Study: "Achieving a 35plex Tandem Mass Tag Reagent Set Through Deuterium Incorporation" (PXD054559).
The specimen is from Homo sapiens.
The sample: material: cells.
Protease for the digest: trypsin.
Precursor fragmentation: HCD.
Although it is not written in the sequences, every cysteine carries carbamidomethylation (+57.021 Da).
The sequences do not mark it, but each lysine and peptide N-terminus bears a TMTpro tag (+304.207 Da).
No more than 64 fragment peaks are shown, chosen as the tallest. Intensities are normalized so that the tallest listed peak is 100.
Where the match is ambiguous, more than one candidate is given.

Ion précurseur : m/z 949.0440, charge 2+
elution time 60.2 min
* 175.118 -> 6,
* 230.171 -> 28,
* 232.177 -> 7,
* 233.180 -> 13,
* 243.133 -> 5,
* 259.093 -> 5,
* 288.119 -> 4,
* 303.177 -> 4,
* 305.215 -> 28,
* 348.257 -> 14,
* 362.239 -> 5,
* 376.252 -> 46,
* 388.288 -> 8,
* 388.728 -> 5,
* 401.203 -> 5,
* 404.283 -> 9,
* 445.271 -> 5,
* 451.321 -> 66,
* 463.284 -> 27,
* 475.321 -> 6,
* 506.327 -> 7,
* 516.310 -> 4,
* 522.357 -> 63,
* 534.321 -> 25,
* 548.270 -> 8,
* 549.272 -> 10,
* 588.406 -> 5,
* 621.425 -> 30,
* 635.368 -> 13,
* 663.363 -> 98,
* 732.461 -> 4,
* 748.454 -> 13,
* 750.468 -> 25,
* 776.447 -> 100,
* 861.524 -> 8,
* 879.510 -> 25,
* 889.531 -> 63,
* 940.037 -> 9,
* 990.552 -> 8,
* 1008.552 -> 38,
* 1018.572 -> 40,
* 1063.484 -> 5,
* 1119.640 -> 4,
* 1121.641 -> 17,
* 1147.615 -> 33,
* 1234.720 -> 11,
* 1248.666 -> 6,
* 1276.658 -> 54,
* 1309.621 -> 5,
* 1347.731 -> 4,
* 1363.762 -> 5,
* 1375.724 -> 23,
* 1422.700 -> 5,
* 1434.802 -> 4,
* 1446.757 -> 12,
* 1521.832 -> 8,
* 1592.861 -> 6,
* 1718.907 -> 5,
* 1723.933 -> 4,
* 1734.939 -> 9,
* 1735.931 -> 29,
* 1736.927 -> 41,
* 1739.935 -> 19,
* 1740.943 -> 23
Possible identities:
* ASAELIEEEVAK (0.99)
Precursor error: +1.8 ppm
Intensity explained: 77%
Backbone bonds with an ion: 11 of 11
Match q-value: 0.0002
Taxon: Homo sapiens
Neutral mass: 1896.073 Da
Residues the ladder does not order: none
Assigned peaks: 451.321 is y1+, 522.357 is y2+, 621.425 is y3+, 750.468 is y4+, 879.510 is y5+, 1008.552 is y6+, 1121.641 is y7+, 1234.720 is y8+, 1363.762 is y9+, 1434.802 is y10+, 1521.832 is y11+, 376.252 is b1+, 463.284 is b2+, 534.321 is b3+, 663.363 is b4+, 776.447 is b5+, 889.531 is b6+, 1018.572 is b7+, 1147.615 is b8+, 1276.658 is b9+, 1375.724 is b10+, 1446.757 is b11+, 732.461 is y4-H2O+, 445.271 is b2-H2O+, 516.310 is b3-H2O+, 348.257 is a1+, 506.327 is a3+, 635.368 is a4+, 748.454 is a5+, 1248.666 is a9+, 1347.731 is a10+, 940.037 is precursor-H2O++, 243.133 is int EL, 259.093 is int EE, 288.119 is int SAE, 401.203 is int SAEL, 305.215 is cleaved tag